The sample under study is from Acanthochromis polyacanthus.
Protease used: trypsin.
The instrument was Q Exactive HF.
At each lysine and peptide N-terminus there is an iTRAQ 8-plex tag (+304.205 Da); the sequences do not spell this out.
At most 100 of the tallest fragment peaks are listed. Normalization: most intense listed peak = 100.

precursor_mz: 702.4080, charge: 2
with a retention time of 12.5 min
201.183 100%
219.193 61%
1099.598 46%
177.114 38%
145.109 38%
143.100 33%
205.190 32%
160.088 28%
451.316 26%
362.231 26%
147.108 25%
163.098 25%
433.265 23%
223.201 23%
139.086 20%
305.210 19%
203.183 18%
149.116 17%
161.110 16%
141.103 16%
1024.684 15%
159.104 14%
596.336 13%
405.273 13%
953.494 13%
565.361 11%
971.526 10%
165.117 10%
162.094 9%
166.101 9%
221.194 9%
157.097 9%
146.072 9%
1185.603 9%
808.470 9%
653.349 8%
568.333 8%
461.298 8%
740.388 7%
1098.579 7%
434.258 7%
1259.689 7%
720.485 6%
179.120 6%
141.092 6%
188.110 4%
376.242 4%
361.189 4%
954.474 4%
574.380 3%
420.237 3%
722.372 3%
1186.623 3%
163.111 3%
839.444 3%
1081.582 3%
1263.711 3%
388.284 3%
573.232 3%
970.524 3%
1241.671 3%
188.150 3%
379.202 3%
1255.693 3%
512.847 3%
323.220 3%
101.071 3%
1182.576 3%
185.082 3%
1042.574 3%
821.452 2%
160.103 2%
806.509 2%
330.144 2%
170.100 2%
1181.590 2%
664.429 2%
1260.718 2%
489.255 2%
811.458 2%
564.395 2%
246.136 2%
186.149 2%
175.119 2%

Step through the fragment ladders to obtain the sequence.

The precursor ion at m/z 702.4080 carries charge 2+, so its neutral mass is 1402.801 Da.

y series, read from the C-terminus, starting from water plus a proton (19.018):
y1 451.316: +432.298 = K(+304.21)
y2 565.361: +114.045 = N
y3 664.429: +99.068 = V
y5 808.470: +144.041 = maybe G + S; order not shown
y6 971.526: +163.056 = Y
y7 1042.574: +71.048 = A
Gap from the last y ion to MH+: 361.23 = G with the terminal +304.21

b ions in order from the N-terminus, measured from a proton (1.007):
b1 362.231: +361.224 = G with the terminal +304.21
b2 433.265: +71.034 = A
b3 596.336: +163.071 = Y
b4 653.349: +57.013 = G
b5 740.388: +87.039 = S
b6 839.444: +99.056 = V
b7 953.494: +114.050 = N
Remaining mass between the last b ion and MH+ - H2O: 432.30 = K(+304.21)

The matching sequence is GAYGSVNK, which has a calculated mass of 1402.803 Da.

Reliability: very strong
Peaks accounted for:
305.21,tag ion
362.23,b1
405.27,a2
433.27,b2
451.32,y1
565.36,y2
568.33,a3
596.34,b3
653.35,b4
664.43,y3
722.37,b5-H2O
740.39,b5
808.47,y5
811.46,a6
821.45,b6-H2O
839.44,b6
953.49,b7
971.53,y6
1042.57,y7